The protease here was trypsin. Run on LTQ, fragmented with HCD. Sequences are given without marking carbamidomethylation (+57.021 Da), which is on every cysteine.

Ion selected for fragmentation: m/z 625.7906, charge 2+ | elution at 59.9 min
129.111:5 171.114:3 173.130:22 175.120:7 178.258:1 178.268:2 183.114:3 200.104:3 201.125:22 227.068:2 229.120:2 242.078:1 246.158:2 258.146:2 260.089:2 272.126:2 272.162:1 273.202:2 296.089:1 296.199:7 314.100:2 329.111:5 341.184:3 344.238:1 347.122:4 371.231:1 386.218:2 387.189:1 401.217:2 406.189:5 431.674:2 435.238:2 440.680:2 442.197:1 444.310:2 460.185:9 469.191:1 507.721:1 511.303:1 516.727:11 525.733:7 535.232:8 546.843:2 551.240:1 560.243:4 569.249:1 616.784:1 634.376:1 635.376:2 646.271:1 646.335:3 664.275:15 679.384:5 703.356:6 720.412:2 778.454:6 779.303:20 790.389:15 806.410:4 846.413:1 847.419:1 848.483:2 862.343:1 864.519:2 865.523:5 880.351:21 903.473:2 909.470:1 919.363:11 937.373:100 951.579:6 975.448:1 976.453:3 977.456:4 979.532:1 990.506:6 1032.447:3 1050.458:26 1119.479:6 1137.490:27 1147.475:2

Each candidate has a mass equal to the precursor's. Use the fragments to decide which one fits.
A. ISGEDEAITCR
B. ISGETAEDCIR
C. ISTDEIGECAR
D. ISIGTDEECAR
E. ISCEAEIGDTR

Answer: D

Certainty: 0.99
Assignments: int. IG at 171.114 | a2 at 173.130 | y1 at 175.120 | b2-H2O at 183.114 | b2 at 201.125 | y2 at 246.158 | int. SIG at 258.146 | int. IGT at 272.162 | b3-H2O at 296.199 | b4 at 371.231 | int. IGTD at 387.189 | y3 at 406.189 | y7-H2O^2 at 431.674 | y7^2 at 440.680 | y8-H2O^2 at 460.185 | y8^2 at 469.191 | y9-H2O^2 at 516.727 | y9^2 at 525.733 | y4 at 535.232 | y10-H2O^2 at 560.243 | y10^2 at 569.249 | prec-H2O^2 at 616.784 | y5-H2O at 646.271 | y5 at 664.275 | y6 at 779.303 | y7-H2O at 862.343 | y7 at 880.351 | y8-H2O at 919.363 | y8 at 937.373 | y9-H2O at 1032.447 | y9 at 1050.458 | y10-H2O at 1119.479 | y10 at 1137.490